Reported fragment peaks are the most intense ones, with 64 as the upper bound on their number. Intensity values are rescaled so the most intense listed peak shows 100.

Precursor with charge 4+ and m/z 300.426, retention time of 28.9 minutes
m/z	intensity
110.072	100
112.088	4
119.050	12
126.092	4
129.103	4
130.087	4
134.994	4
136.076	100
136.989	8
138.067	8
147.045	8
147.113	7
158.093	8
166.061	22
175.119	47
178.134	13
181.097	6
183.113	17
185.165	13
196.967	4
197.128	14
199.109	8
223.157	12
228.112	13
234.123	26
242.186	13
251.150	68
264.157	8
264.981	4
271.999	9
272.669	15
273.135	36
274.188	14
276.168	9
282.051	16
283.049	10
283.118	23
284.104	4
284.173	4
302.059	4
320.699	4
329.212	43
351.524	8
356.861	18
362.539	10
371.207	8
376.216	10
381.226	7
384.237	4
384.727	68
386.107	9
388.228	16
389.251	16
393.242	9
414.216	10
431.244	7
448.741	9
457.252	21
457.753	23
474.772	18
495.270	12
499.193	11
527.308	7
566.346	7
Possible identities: {"LHYQLRNVR": "99%"}
Mods: none
Molecular formula: C53H87N19O13
Calculated monoisotopic mass: 1197.6731 Da
Bonds covered: 8 of 8
Protein's organism: Homo sapiens
Neutral mass: 1197.675 Da
Stretches of unproven order: none
Peak labels:
110.072: immonium H
112.088: immonium R-NH3
136.076: immonium Y
158.093: y1-NH3
175.119: y1
223.157: a2
251.150: b2
264.157: y4-NH3²⁺
272.669: y4²⁺
274.188: y2
320.699: y5-NH3²⁺
329.212: y5²⁺
362.539: y8³⁺
371.207: y3-NH3
384.237: internal-LRN
384.727: y6-NH3²⁺
388.228: y3
393.242: y6²⁺
414.216: b3
474.772: y7²⁺
527.308: y4-NH3

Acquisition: The sample originates from Homo sapiens. Protease for the digest: trypsin. Fragmentation mode: HCD.